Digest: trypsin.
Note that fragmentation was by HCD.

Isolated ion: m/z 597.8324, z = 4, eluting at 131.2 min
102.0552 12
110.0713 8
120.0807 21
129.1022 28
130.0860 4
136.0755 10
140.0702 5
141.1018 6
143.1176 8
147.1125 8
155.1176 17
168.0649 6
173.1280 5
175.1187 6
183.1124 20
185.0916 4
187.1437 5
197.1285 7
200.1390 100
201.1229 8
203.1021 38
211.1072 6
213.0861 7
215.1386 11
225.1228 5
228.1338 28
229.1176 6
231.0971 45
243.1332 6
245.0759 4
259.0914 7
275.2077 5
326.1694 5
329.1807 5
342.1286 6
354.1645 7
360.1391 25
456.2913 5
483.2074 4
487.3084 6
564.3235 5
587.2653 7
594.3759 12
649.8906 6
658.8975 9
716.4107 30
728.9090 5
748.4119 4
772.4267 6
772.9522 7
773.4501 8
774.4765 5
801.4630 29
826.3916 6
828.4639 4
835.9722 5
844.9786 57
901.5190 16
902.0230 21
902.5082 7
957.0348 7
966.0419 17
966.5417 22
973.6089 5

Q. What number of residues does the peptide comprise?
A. 21 amino acid residues.

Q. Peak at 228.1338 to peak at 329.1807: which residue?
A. Delta = 101.0469; match: threonine (T) (residue mass 101.0477).

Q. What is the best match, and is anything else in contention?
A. NLTEELSGLDETIAKLTREKK
How sure: firm

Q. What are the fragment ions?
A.
- E immonium, 102.06
- y1-H2O, 129.10
- y1-NH3, 130.09
- y1, 147.11
- internal LS-CO, 173.13
- internal LS-H2O, 183.11
- internal LT-CO, 187.14
- internal LT-H2O, 197.13
- a2, 200.14
- internal LS, 201.12
- internal TE-CO, 203.10
- b2-NH3, 211.11
- internal TE-H2O, 213.09
- internal LT, 215.14
- internal EL-H2O, 225.12
- b2, 228.13
- internal LD, 229.12
- internal TE, 231.10
- internal EL, 243.13
- internal DE, 245.08
- internal EE, 259.09
- y2, 275.21
- b3, 329.18
- internal TEE-H2O, 342.13
- internal TEE, 360.14
- y8^2, 487.31
- b5, 587.27
- y10^2, 594.38
- y11-H2O^2, 649.89
- y11^2, 658.90
- y12^2, 716.41
- y13^2, 772.95
- y13^2 iso1, 773.45
- y6, 774.48
- y14^2, 801.46
- b8-H2O, 826.39
- y15-H2O^2, 835.97
- y15^2, 844.98
- y16^2, 901.52
- y16^2 iso1, 902.02
- y17-H2O^2, 957.03
- y17^2, 966.04
- y17^2 iso1, 966.54
- y8, 973.61

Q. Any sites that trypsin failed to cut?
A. 3 missed: after K15, R18 and K20.